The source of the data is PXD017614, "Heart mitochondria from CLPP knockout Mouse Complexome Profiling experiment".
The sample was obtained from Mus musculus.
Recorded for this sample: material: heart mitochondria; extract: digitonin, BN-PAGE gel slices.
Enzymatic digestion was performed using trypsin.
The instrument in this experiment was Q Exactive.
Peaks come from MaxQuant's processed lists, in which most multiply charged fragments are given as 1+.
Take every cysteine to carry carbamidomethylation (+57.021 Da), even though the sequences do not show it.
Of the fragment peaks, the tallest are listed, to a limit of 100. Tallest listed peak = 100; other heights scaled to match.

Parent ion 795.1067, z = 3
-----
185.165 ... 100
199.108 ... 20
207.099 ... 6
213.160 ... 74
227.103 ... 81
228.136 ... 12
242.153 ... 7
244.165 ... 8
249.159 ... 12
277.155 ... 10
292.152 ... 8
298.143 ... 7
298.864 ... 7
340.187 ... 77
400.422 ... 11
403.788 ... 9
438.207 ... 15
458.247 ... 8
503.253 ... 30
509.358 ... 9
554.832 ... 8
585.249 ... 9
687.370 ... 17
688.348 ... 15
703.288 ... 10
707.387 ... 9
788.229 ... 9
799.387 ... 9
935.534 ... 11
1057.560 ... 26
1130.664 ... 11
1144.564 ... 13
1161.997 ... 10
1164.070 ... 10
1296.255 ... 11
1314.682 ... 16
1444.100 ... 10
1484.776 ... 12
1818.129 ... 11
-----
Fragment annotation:
- y(4), 438.21
- y(6) +HL, 688.35
- y(10), 1057.56
- y(11) +S, 1144.56
- y(13) +GI, 1314.68
- y(14)(2+) +V, 707.39
- y(15) +A, 1484.78
- b(2) +IV, 213.16
- y(7)-NH3, 799.39
- a(2), 185.17
- AVG internal, 228.14
- GAI internal, 242.15
- APE internal, 298.14
- PEL internal, 340.19
- PELY internal, 503.25
- PELYIA internal, 687.37
Interpretation: IVAPELYIAVGISGAIQHLAGM(diox)K - uncertain, 40%; anything else - uncertain, 60%